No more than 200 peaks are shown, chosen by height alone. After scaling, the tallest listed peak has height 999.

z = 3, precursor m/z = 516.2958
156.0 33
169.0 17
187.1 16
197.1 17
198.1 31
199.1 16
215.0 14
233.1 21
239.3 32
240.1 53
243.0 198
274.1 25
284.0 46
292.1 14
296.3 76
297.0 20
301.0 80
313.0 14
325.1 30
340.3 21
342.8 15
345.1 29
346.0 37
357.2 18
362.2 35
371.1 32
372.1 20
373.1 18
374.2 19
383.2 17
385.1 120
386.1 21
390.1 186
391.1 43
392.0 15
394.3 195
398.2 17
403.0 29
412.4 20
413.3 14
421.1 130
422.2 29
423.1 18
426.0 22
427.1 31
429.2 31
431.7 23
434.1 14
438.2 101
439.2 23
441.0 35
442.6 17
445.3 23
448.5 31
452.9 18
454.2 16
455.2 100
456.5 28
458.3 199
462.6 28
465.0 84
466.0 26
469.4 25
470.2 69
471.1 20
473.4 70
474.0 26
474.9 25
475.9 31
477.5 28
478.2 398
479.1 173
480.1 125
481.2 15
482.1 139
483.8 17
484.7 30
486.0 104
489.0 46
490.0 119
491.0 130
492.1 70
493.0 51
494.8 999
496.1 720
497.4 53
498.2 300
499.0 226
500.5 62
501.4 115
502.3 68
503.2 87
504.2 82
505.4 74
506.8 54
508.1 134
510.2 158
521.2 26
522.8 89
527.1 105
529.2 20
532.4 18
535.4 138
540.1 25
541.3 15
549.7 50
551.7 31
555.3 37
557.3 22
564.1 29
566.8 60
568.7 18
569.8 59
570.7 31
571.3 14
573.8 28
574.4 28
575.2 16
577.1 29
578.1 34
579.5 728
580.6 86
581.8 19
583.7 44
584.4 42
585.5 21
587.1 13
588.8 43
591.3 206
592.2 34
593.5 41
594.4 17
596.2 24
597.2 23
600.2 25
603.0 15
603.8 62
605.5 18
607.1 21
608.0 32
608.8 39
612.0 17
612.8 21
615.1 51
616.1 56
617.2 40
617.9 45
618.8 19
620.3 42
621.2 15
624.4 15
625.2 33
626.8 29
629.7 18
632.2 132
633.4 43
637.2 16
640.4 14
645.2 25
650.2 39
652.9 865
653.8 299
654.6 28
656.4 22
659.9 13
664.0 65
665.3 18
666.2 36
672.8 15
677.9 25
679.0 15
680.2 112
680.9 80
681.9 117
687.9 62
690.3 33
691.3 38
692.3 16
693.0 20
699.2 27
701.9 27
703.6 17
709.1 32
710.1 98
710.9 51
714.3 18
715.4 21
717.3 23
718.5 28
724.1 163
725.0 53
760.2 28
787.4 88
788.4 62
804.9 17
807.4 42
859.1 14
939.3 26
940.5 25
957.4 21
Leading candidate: (cam)-ANFLEKPVLGFVR
Estimated confidence: 85%
Alternatives: none
Modifications: carbamidomethylation on the N-terminus
Formula: C73H115N19O18
Error: -0.8 ppm
Matched intensity: 30%
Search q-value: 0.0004
Order taken from the database: P7-V8, V12-R13
Peaks accounted for: 652.9 y11++, 579.5 y10++, 478.2 y4, 591.3 y5, 458.3 y8++, 243.0 b2, 394.3 y7++, 390.1 b3, 479.1 y4 13C, 535.4 b9++, 632.2 b5, 421.1 y3, 710.1 y12++, 522.8 y9++, 787.4 y7, 503.2 b4, 391.1 b3 13C, 633.4 b5 13C, 592.2 y5 13C, 422.2 y3 13C, 274.1 y2

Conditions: The digestion used trypsin. How were the ions fragmented? By CID. Fragment masses are of low resolution, good to about 0.5 m/z.